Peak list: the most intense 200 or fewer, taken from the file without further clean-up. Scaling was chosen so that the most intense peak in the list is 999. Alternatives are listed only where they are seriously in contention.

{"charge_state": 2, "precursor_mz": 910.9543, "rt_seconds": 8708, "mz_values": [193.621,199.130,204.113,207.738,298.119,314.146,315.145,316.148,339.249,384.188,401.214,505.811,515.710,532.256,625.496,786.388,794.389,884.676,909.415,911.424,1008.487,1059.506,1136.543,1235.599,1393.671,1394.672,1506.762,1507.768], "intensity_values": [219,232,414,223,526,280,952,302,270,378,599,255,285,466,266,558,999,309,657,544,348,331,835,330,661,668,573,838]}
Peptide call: WQLGTVQVDYVMPER, firm
Formula: C82H125N21O24S
Theoretical neutral mass: 1819.8927 Da
Precursor error: +0.7 ppm
Intensity explained: 64%
Bonds covered: 8 of 14
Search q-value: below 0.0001
Protein's organism: Chlorobaculum tepidum
Observed mass: 1819.894 Da
Order not shown by the fragments: W1-Q2, G4-T5, V8-D9, Y10-V11, P13-R15
Fragment matches: y3 (401.214); y4 (532.256); y6 (794.389); y8 (1008.487); y9 (1136.543); y10 (1235.599); y12 (1393.671); y13 (1506.762); b2 (315.145); y3-NH3 (384.188); b2-NH3 (298.119); b2 iso1 (316.148); y12 iso1 (1394.672); y13 iso1 (1507.768)

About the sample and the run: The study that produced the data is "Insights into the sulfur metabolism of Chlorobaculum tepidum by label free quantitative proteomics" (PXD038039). Material from Chlorobaculum tepidum TLS was analysed. Conditions of this sample: material: whole cell lysate; time: 40 hours post incubation. The proteins were cleaved with trypsin. The spectra were recorded with HCD fragmentation.